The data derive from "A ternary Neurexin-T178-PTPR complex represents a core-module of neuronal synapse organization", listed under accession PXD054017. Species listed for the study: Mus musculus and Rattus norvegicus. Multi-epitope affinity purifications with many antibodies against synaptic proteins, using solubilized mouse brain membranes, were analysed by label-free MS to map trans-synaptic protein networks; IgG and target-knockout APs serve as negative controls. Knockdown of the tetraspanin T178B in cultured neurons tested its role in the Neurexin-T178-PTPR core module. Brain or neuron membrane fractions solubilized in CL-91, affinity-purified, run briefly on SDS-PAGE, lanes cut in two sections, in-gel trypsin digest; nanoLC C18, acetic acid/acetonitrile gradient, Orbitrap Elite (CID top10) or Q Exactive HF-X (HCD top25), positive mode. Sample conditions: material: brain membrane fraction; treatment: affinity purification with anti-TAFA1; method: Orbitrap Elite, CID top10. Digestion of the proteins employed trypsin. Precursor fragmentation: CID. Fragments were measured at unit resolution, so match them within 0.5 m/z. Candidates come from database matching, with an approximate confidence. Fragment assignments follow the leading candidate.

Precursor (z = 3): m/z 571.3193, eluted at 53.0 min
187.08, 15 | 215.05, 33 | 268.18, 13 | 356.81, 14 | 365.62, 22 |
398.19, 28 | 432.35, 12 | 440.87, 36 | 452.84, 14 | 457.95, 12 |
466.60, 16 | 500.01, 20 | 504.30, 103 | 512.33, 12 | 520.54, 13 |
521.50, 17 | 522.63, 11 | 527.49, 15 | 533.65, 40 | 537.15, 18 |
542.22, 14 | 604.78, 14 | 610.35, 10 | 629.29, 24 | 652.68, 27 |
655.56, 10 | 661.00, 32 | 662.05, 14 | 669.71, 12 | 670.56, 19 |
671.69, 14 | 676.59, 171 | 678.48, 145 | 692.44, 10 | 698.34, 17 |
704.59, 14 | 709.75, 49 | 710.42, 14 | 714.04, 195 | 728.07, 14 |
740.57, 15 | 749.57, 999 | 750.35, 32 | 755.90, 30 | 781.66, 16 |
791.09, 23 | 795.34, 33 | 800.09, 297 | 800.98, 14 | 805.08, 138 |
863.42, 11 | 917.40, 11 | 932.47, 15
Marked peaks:
| m/z | ion |
|---|---|
| 795.34 | y6 |
| 398.19 | y6 2+ |
| 678.48 | y11 2+ |
| 714.04 | y12 2+ |
| 749.57 | y13 2+ |
| 800.09 | y14 2+ |
| 533.65 | y14 3+ |
| 215.05 | b2 |
| 791.09 | y14-H2O 2+ |
Candidate peptides:
#1 ITAAE(-h2o)ALKHPWISHR - fairly high, 85%
Modifications: dehydration on E5
Chemical formula: C79H122N24O19
Monoisotopic mass: 1710.9318 Da
Intensity explained: 61%